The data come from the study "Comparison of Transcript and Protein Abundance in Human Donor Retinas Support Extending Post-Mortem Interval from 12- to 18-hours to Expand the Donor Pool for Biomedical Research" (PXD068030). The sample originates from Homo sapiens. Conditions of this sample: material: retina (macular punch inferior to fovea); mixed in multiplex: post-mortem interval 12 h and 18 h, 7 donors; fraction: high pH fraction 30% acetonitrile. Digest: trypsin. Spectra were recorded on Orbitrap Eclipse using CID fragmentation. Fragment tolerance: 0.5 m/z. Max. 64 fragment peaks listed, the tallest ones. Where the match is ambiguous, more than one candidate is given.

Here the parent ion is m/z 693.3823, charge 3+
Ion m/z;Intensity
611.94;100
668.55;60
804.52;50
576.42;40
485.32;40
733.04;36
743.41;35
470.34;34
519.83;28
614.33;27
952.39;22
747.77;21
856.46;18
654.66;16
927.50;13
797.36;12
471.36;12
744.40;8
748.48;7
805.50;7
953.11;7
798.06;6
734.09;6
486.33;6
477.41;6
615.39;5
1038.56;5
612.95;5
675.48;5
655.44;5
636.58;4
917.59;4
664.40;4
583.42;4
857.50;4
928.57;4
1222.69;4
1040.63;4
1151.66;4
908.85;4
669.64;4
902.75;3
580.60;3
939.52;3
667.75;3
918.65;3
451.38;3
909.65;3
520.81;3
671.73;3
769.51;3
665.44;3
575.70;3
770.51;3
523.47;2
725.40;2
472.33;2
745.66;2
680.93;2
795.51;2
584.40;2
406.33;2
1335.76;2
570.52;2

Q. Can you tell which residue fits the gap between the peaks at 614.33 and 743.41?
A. Gap: 129.08 | Match: glutamate (E) | Residue mass: 129.04

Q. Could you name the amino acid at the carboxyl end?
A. Arginine, R.

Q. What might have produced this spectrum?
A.
  (tmtpro)-DMLFQVLALEEPNVR, 0.99

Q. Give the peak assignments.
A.
ion	m/z
b8++	611.94
b9++	668.55
b7++	576.42
y4	485.32
b10++	733.04
y6	743.41
b5++	470.34
b6++	519.83
y5	614.33
b14++	952.39
y7	856.46
y8	927.50
b11++	797.36
y6 isotope	744.40
y4 isotope	486.33
y5 isotope	615.39
b6	1038.56
b3	664.40
y7 isotope	857.50
y8 isotope	928.57
b8	1222.69
y9	1040.63
b7	1151.66
b5	939.52
y6-H2O	725.40
b9	1335.76

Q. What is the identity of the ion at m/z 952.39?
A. The signal at m/z 952.39 corresponds to b14++, namely the first 14 residues (DMLFQVLALEEPNV), charge 2+.

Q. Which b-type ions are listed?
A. b3, b5, b6, b7, b8, b9, b10, b11 and b14.